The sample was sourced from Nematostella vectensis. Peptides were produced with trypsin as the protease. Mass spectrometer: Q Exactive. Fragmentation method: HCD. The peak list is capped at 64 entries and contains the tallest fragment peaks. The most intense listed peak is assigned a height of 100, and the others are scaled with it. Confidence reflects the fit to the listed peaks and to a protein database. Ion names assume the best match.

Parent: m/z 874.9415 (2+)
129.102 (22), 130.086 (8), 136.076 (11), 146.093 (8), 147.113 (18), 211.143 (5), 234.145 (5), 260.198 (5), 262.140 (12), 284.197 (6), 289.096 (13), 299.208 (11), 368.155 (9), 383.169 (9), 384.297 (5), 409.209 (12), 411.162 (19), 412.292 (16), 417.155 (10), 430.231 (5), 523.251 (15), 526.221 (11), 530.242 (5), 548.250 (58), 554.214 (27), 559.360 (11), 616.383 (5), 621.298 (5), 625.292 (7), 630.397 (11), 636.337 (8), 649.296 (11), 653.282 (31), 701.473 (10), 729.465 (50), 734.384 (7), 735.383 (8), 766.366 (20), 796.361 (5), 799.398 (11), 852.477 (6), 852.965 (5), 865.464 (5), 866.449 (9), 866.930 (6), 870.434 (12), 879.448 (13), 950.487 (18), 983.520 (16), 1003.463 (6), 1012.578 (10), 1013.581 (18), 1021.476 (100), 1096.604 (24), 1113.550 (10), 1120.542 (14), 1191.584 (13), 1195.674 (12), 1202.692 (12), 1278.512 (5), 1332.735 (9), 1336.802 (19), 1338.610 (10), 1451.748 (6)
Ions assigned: 147.113 -> y1 +K; 262.140 -> y2 +D; 409.209 -> y3 +F; 523.251 -> y4 +N; 636.337 -> y5 +L; 799.398 -> y6 +Y; 870.434 -> y7 +A; 983.520 -> y8 +L; 1096.604 -> y9 +I; 1195.674 -> y10 +V; 1332.735 -> y11 +H; 289.096 -> b2 +[Carbamidomethyl]-AC[Carbamidomethyl]; 417.155 -> b3 +Q; 554.214 -> b4 +H; 653.282 -> b5 +V; 766.366 -> b6 +I; 879.448 -> b7 +L; 950.487 -> b8 +A; 1113.550 -> b9 +Y; 129.102 -> y1-H2O; 130.086 -> y1-NH3; 526.221 -> a4; 136.076 -> imm. Y
Putative peptide: [Carbamidomethyl]-AC[Carbamidomethyl]QHVILAYLNFDK
Reliability: 85%
PTMs: carbamidomethylation on the N-terminus and carbamidomethylation on C2
Chemical formula: C79H121N21O22S
Mass error: -1.8 ppm
Bonds covered: 12 of 13
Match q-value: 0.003
Protein: Vitellogenin (NEMVEDRAFT_v1g205229, A7S177)